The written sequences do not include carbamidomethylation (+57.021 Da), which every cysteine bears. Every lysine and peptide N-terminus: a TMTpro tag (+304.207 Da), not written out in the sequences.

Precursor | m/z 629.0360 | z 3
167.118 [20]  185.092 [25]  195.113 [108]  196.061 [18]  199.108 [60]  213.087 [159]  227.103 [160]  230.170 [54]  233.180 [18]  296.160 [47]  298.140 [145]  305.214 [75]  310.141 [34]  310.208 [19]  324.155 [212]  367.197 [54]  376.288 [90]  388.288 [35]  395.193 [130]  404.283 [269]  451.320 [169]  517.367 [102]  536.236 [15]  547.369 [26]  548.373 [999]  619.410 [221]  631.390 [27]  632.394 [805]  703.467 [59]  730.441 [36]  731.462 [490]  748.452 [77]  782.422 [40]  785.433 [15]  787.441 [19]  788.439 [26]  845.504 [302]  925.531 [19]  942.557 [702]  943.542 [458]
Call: VIDVPDPPEAPK, 0.99
Molecular formula: C74[13C]14H143N15[15N]4O25
Calculated monoisotopic mass: 1884.0854 Da
Precursor error: +0.4 ppm
Intensity explained: 94%
Bond coverage: 10 of 11
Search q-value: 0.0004
Source protein: Myosin-binding protein C, cardiac-type (LOC103059827, A0A9F2QZM3)
Measured neutral mass: 1884.086 Da
Order taken from the database: P5-D6
Annotated peaks: y1 451.320; y2 548.373; y3 619.410; y3^2+ 310.208; y4 748.452; y5 845.504; y6 942.557; b1 404.283; b2 517.367; b3 632.394; b4 731.462; b6 943.542; y4-H2O 730.441; b6-H2O 925.531; a1 376.288; a4 703.467; internal PP-CO 167.118; internal PD-CO 185.092; internal PP 195.113; internal PE-CO 199.108; internal PD 213.087; internal PE 227.103; internal PEA 298.140; internal PDP 310.141; internal PPE 324.155; internal PPEA 395.193; internal PDPPE 536.236; cleaved tag 305.214

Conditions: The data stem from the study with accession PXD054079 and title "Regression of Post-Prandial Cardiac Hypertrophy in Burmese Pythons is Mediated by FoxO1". The sample under study is from Python bivittatus. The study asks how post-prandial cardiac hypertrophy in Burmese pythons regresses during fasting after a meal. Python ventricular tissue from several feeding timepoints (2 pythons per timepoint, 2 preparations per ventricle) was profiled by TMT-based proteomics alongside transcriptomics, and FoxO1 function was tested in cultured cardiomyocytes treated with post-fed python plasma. Enzymatic digestion was performed using trypsin. These spectra were measured on Q Exactive HF-X. These are deconvoluted peaks, so an ion of higher charge, the precursor included, can appear at its 1+ m/z.